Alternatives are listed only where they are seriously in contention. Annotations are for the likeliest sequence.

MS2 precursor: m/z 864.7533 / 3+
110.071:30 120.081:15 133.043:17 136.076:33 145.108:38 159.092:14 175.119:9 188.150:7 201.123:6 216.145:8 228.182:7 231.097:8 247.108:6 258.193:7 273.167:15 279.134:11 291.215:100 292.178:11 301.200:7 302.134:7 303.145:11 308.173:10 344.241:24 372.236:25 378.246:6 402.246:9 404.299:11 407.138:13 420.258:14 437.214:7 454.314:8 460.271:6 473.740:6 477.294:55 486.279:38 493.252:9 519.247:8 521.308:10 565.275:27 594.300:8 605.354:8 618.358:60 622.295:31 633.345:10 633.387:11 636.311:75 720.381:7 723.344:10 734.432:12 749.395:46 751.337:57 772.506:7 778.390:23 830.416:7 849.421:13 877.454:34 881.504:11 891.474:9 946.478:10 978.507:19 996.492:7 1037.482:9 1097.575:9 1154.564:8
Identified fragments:
* 291.22 = y1+
* 420.26 = y2+
* 521.31 = y3+
* 618.36 = y4+
* 778.39 = y5+
* 891.47 = y6+
* 978.51 = y7+
* 308.17 = b1+
* 437.21 = b2+
* 565.28 = b3+
* 636.31 = b4+
* 749.40 = b5+
* 877.45 = b6+
* 1037.48 = b7+
* 402.25 = y2-H2O+
* 201.12 = internal-IS
* 231.10 = internal-TE
* 302.13 = internal-TEA
* 133.04 = immonium C(cam)
* 136.08 = immonium Y
* 145.11 = whole tag
Potential peptides:
* (+144.10)-YEQAIQC(+57.02)YTEAISLC(+57.02)PTEK(+144.10) (firm)
Formula: C107[13C]6H178N26[15N]2O37S2 | Calculated monoisotopic mass: 2591.2491 Da | Error: -4.3 ppm | Share of listed intensity explained: 49% | Backbone bonds with an ion: 14 of 18 | Precursor neutral mass: 2591.238 Da

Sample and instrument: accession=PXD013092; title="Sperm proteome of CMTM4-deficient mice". The analysed material came from Mus musculus. Conditions of this sample: material: sperm; itraq mix: Cmtm4 knockout and wild type. enzyme=trypsin. Mass spectrometer: Q Exactive.